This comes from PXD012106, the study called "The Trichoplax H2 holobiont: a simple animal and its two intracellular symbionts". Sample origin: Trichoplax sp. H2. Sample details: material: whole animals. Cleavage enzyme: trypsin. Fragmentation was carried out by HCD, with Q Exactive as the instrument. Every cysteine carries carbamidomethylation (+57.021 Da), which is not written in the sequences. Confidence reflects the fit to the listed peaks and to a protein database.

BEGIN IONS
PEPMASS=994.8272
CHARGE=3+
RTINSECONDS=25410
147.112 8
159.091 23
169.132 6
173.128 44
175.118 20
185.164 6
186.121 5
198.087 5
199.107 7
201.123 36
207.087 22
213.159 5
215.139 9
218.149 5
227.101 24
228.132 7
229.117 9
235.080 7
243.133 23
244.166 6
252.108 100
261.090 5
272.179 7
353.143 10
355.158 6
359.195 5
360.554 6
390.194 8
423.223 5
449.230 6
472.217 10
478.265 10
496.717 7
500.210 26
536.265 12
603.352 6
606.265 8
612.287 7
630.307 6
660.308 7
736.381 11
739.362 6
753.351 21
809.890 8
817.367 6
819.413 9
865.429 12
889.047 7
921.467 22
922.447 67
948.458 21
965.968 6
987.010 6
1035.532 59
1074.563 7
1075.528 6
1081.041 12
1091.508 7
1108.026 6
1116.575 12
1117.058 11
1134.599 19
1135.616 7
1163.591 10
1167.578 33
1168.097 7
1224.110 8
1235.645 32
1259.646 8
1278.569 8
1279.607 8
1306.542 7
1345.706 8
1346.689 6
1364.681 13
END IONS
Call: HNPEQEKEVLDWIETVIGESLSGSSAK
Reliability: 99%
PTMs: none
Precursor error: -0.7 ppm
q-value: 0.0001
From protein: Calponin-homology (CH) domain-containing protein (TRIADDRAFT_25453, B3RX68)
Protein positions: 22-48
Fragment annotation: [(252.108, "b2"), (922.447, "y10"), (1035.532, "y11"), (201.123, "y2-NH3"), (1167.578, "b20++"), (1235.645, "y13"), (227.101, "int PE"), (243.133, "int IE"), (159.091, "imm(W)"), (753.351, "b12++"), (1134.599, "y12"), (1364.681, "y14"), (536.265, "y6"), (865.429, "y9"), (1116.575, "y12-H2O"), (736.381, "y8"), (229.117, "int EV"), (215.139, "int IE-CO"), (1224.110, "b21++"), (147.112, "y1"), (809.890, "b13++"), (606.265, "b5"), (660.308, "b11++"), (1091.508, "b9"), (199.107, "int PE-CO"), (496.717, "b8++"), (235.080, "b2-NH3"), (1346.689, "y14-H2O"), (185.164, "int VL-CO"), (355.158, "int PEQ"), (987.010, "y19-H2O++"), (965.968, "b16-NH3++"), (449.230, "y5"), (213.159, "int VL"), (218.149, "y2")]